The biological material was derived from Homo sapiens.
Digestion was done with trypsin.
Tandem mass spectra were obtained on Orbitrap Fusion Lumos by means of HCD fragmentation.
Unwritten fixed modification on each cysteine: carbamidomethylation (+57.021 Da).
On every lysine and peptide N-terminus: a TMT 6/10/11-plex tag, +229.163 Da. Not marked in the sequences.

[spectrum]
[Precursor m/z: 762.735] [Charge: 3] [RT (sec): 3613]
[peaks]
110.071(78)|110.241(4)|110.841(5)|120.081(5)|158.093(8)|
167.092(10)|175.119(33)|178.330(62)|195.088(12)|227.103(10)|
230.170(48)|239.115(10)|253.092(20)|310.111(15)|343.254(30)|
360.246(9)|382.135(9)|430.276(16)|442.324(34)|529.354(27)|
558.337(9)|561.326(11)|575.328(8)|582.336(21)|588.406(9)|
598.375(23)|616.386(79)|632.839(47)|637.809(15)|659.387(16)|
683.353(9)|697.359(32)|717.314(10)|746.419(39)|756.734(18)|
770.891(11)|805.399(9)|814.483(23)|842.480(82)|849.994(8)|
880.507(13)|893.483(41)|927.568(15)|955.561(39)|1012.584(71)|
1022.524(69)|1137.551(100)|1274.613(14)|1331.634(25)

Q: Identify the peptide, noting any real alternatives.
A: LVSSPELGHDEFSTQALAR 0.99

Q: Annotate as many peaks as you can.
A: 110.071: immonium H, 120.081: immonium F, 158.093: y1-NH3, 167.092: GH-CO internal, 175.119: y1, 195.088: GH internal, 227.103: PE internal, 230.170: tag ion, 253.092: HD internal, 343.254: b1, 382.135: HDE internal, 430.276: y4, 442.324: b2, 529.354: b3, 558.337: y5, 575.328: b9++, 598.375: b4-H2O, 616.386: b4, 632.839: b10++, 637.809: y11++, 659.387: y6, 697.359: b11++, 746.419: y7, 756.734: p-H2O+++, 770.891: b12++, 805.399: b13-H2O++, 814.483: a6, 842.480: b6, 893.483: y8, 927.568: a7, 955.561: b7, 1012.584: b8, 1022.524: y9, 1137.551: y10, 1274.613: y11, 1331.634: y12

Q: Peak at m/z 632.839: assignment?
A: m/z 632.839 is labelled b10++, which refers to the first 10 residues (LVSSPELGHD), charge 2+.

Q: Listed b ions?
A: b1, b2, b3, b4, b6, b7, b8, b9, b10, b11 and b12.

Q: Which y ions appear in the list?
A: y1, y4, y5, y6, y7, y8, y9, y10, y11 and y12.

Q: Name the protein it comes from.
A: Spectrin beta chain, non-erythrocytic 2 (SPTBN2, O15020), residues 769 to 787.